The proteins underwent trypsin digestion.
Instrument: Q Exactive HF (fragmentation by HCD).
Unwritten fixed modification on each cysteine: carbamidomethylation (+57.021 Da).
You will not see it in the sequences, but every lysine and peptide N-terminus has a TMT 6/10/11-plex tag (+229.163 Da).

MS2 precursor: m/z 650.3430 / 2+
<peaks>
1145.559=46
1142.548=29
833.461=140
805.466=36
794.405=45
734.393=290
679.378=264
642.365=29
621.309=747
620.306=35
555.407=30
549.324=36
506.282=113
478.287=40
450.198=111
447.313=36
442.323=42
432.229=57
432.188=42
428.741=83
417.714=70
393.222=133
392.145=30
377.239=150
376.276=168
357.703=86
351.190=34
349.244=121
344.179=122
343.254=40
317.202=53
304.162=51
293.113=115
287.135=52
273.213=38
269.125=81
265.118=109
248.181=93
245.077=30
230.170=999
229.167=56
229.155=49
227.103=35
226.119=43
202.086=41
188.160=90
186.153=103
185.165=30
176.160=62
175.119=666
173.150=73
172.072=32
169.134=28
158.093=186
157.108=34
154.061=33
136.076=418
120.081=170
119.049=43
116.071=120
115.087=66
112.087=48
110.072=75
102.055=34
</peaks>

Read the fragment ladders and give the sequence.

The precursor is at m/z 650.3430, its charge is 2+, and its neutral mass is 1298.671 Da.

y series | from C-terminus | start H2O + H+ (19.018):
y1 175.119: +156.101 = R
y2 304.162: +129.043 = E
y(n) 679.378: +375.216 = a gap of unknown composition
y(n) 794.405: +115.027 = D
The last y ion falls 505.27 short of MH+, which corresponds to a gap consistent with E + F, after taking off the terminal +229.16

b-ion series, N-terminus onward, starting at 1.007 (a proton):
b1 377.239: +376.232 = F with the terminal +229.16
b2 506.282: +129.043 = E
b3 621.309: +115.027 = D
b4 734.393: +113.084 = L/I
b5 833.461: +99.068 = V
The last b ion falls 448.21 short of MH+ minus water, which corresponds to a gap of unknown composition

From b 833.461, y 304.162 and the neutral mass: 163.06 = Y

The matched sequence, FEDLVYER, has a theoretical mass of 1298.671 Da. Telling L from I takes more than these masses.

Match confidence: 0.99
Fragment matches: imm E (102.055) | imm R-NH3 (112.087) | imm F (120.081) | imm Y (136.076) | y1-H2O+ (157.108) | y1-NH3+ (158.093) | y1+ (175.119) | cleaved tag (230.170) | int. ED (245.077) | int. YE-CO (265.118) | y2-NH3+ (287.135) | int. YE (293.113) | y2+ (304.162) | a1+ (349.244) | b1+ (377.239) | y3-NH3+ (450.198) | a2+ (478.287) | b2+ (506.282) | b3+ (621.309) | y5+ (679.378) | b4+ (734.393) | y6+ (794.405) | a5+ (805.466) | b5+ (833.461)